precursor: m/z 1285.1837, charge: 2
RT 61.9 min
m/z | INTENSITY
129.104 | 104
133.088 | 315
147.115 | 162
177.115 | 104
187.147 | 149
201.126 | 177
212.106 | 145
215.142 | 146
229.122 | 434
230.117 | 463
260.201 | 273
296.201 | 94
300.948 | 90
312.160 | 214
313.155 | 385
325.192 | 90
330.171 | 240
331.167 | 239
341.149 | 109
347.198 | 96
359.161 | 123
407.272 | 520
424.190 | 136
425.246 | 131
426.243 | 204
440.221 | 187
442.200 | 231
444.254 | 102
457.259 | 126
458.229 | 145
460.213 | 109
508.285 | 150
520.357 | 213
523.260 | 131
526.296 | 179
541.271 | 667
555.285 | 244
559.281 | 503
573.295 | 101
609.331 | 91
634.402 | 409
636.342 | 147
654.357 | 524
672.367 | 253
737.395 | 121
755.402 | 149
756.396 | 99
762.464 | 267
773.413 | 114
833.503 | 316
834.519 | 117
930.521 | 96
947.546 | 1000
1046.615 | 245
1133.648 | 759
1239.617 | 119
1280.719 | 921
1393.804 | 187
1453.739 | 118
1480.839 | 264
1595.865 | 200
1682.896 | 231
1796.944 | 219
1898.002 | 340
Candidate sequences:
1. VETQTITNSDSIFSVNAQNLFLK - 0.99
Precursor mass error: +17.8 ppm
Bonds covered: 21 of 22
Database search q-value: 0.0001
Species: Brochothrix thermosphacta
Precursor neutral mass: 2568.353 Da
Residues the ladder does not order: V1-E2
Fragment assignments: 147.115 y1, 260.201 y2, 407.272 y3, 520.357 y4, 634.402 y5, 762.464 y6, 833.503 y7, 947.546 y8, 1046.615 y9, 1133.648 y10, 1280.719 y11, 1393.804 y12, 1480.839 y13, 1595.865 y14, 1682.896 y15, 1796.944 y16, 1898.002 y17, 229.122 b2, 330.171 b3, 458.229 b4, 559.281 b5, 672.367 b6, 773.413 b7, 129.104 y1-H2O, 930.521 y8-NH3, 312.160 b3-H2O, 440.221 b4-H2O, 541.271 b5-H2O, 654.357 b6-H2O, 755.402 b7-H2O, 756.396 b7-NH3, 201.126 a2, 187.147 internal TI-CO, 212.106 internal TQ-H2O, 215.142 internal TI, 230.117 internal TQ, 313.155 internal TQT-H2O, 331.167 internal TQT, 341.149 internal ETQ-H2O, 359.161 internal ETQ, 444.254 internal TQTI, 460.213 internal ETQT

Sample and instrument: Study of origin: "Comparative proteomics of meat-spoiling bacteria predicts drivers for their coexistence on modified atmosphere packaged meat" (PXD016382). Experimental condition: material: bacterial cells; medium: meat simulation medium; time: exponential growth phase. Proteolysis was carried out with trypsin. Run on Q Exactive HF-X, fragmented with HCD.